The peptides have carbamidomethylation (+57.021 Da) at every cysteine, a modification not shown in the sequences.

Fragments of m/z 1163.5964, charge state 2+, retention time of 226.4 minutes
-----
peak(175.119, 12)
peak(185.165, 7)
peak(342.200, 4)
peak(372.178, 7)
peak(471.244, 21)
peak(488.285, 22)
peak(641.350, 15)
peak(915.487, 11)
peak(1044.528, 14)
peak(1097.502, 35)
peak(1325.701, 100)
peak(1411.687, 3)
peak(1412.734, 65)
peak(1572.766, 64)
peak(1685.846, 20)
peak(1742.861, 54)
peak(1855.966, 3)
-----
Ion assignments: y1 175.119 | y4 488.285 | y8 915.487 | y9 1044.528 | y12 1325.701 | y13 1412.734 | y14 1572.766 | y15 1685.846 | y16 1742.861 | y17 1855.966 | b3 342.200 | b4 471.244 | b6 641.350 | a2 185.165 | int(EEL) 372.178
Putative peptide: LVEELGLCSPALEAQLDALER (prob. 99%)
PTMs: only the fixed ones
Mass error: -4.5 ppm
Explained intensity: 92%
Protein: P-type Zn(2+) transporter (cadA-III, Q88CP1)
Position in protein: 533-553
Organism: Pseudomonas putida
Neutral mass: 2325.178 Da
Order not shown by the fragments: L1-E3, P10-L12, A14-D17, A18-E20

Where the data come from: Species: Pseudomonas putida KT2440. Sample conditions: strain: PaW85 (KT2440 isogenic); material: whole cells; genotype: wild type; medium: M9 glucose + casamino acids; time: mid-log phase. Protease: trypsin. Source instrument: LTQ Orbitrap XL.